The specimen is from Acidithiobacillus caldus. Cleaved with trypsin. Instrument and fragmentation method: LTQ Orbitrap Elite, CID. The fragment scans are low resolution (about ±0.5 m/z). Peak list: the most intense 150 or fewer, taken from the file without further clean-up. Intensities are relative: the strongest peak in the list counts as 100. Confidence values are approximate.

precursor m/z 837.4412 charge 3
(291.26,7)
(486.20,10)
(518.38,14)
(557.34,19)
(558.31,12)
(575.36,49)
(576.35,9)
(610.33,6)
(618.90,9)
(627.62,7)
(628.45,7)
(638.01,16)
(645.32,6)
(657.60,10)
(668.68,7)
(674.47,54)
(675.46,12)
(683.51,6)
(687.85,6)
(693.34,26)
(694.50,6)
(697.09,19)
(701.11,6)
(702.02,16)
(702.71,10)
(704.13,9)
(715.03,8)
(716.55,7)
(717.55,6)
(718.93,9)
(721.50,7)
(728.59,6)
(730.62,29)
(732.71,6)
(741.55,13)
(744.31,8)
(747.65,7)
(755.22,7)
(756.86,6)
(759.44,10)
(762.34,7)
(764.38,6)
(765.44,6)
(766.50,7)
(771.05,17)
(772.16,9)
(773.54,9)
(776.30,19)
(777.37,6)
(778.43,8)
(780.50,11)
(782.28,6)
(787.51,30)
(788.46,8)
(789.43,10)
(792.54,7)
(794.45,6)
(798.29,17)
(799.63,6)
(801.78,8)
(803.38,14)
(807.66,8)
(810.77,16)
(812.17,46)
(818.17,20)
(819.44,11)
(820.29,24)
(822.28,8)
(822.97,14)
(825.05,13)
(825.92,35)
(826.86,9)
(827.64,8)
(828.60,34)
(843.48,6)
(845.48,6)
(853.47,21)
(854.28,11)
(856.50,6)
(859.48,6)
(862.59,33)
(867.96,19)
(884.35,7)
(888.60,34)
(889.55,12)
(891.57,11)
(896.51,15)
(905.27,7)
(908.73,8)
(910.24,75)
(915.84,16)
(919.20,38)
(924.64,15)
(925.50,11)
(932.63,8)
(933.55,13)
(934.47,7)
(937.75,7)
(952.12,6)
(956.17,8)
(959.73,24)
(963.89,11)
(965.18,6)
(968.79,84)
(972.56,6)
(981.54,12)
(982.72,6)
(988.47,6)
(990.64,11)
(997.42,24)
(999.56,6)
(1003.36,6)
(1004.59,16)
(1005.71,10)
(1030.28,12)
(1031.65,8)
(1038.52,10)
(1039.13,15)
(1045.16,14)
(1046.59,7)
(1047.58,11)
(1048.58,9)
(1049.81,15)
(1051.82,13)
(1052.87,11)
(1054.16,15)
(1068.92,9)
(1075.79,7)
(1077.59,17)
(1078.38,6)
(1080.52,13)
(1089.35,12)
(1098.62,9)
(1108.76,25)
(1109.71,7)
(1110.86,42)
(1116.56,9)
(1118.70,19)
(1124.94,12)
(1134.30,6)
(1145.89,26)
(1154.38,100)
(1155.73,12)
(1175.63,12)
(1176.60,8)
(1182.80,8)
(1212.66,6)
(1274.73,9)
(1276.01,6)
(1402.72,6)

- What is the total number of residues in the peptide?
  Length: 24 residues.

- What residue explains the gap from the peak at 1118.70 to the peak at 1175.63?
  The gap equals 56.93 and corresponds to glycine (G), which has a residue mass of 57.02.

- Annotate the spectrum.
  y3 = 291.26 | y5 = 518.38 | y6 = 575.36 | y7 = 674.47 | y8 = 787.51 | y9 = 888.60 | y11 = 1108.76 | y12 2+ = 618.90 | y14 2+ = 697.09 | y16 2+ = 810.77 | y17 2+ = 867.96 | y18 2+ = 924.64 | y20 2+ = 1038.52 | y21 2+ = 1089.35 | y22 2+ = 1124.94 | b9 = 1047.58 | b10 = 1118.70 | b11 = 1175.63 | b12 = 1274.73 | b12 2+ = 638.01 | b13 = 1402.72 | b13 2+ = 702.02 | b14 2+ = 730.62 | b15 2+ = 812.17 | b16 2+ = 862.59 | b17 2+ = 919.20 | b18 2+ = 968.79 | b20 2+ = 1054.16 | b21 2+ = 1110.86 | b22 2+ = 1154.38 | b23 2+ = 1182.80 | y6-H2O = 557.34 | b6-H2O = 645.32 | b17-H2O 2+ = 910.24 | b18-H2O 2+ = 959.73 | y6 M+1 = 576.35 | y7 M+1 = 675.46 | y8 M+1 = 788.46 | y9 M+1 = 889.55 | b9 M+1 = 1048.58 | y11 M+1 = 1109.71 | b11 M+1 = 1176.60

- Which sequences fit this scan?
  DFATDLLDRAGVQGYTIVGNLSGK
Assignment confidence: 99%

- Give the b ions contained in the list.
  b9, b10, b11, b12, b13, b14, b15, b16, b17, b18, b20, b21, b22 and b23.

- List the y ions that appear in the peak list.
  y3, y5, y6, y7, y8, y9, y11, y12, y14, y16, y17, y18, y20, y21 and y22.

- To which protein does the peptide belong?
  Transcriptional regulator (BAE27_01555, A0A1E7YQX1), residues 22 to 45.

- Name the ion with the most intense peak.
  The peak at m/z 1154.38 comes from b22 2+, that is, the first 22 residues (DFATDLLDRAGVQGYTIVGNLS), charge 2+.